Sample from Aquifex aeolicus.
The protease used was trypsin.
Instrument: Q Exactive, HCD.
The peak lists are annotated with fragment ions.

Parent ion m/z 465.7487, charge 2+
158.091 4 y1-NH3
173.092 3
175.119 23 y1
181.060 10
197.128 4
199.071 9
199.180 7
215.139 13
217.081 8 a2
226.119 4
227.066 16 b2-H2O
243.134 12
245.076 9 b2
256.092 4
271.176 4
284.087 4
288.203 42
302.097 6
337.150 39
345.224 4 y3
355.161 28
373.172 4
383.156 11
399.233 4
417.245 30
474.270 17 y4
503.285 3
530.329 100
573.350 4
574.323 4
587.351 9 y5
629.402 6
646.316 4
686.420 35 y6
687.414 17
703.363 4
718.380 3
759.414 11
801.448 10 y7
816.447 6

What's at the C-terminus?
Residue: arginine (R).

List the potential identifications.
EDVIEIGR, 0.98